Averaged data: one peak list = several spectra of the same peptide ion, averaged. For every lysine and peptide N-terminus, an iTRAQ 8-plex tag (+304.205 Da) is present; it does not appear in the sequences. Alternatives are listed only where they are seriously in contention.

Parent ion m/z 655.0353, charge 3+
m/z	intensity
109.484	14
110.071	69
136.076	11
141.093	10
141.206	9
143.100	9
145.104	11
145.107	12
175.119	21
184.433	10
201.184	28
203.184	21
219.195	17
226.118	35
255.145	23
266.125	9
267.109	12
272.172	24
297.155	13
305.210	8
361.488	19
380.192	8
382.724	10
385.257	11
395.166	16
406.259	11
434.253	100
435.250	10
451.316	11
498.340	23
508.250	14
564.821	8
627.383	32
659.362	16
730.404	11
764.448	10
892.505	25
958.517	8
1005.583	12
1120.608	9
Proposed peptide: EPQALDIGAHEILPR
P(correct): 99%
Alternative assignments: none
Formula: C80[13C]7H143N24[15N]O26
Share of listed intensity explained: 72%
Bonds covered: 12 of 14
What each peak is: 434.253 -> b1, 110.071 -> immonium H, 226.118 -> internal-PQ, 627.383 -> y5, 892.505 -> y8, 272.172 -> y2, 255.145 -> y2-17, 498.340 -> y4, 175.119 -> y1, 659.362 -> b3, 395.166 -> internal-GAHE, 297.155 -> internal-PQA, 1005.583 -> y9, 267.109 -> internal-HE, 385.257 -> y3, 730.404 -> b4, 406.259 -> a1, 382.724 -> y6^2, 435.250 -> b1 M+1, 764.448 -> y6, 1120.608 -> y10, 266.125 -> internal-GAH, 958.517 -> b6, 305.210 -> tag ion, 380.192 -> internal-HEI

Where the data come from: The sample originates from Arabidopsis thaliana. Dissociation method: HCD.